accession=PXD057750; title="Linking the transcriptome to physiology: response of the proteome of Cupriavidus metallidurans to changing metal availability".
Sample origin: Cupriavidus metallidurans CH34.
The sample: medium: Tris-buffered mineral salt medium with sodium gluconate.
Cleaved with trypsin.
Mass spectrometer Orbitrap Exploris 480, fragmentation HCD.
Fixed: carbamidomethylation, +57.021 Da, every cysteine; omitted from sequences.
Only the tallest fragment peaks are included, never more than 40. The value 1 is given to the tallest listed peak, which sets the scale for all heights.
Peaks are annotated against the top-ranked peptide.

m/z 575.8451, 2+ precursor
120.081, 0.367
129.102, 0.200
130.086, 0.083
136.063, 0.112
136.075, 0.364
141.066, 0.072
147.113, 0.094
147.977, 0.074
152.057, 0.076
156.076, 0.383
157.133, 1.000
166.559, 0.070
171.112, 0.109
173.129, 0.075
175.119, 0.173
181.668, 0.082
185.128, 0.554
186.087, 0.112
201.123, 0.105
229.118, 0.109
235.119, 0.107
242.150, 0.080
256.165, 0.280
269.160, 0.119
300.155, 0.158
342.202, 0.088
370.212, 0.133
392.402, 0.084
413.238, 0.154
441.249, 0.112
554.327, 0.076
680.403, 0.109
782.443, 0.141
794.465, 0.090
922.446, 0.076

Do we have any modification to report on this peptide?
No.

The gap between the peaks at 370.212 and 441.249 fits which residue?
The difference is 71.037, which corresponds to alanine (A), residue mass 71.037.

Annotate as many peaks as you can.
y1 (156.076), a2 (157.133), b2 (185.128), internal ID-CO (201.123), internal ID (229.118), b3 (256.165), y2 (269.160), internal AID (300.155), internal IDL (342.202), y3 (370.212), internal IAID (413.238), y4 (441.249), y5 (554.327), y7 (782.443)

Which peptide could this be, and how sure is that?
AIAIDLLATLH 0.99

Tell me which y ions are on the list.
y1, y2, y3, y4, y5 and y7.

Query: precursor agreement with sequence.
We calculate m/z 575.8452, so the error is -0.1 ppm.

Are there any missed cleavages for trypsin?
Count: 0.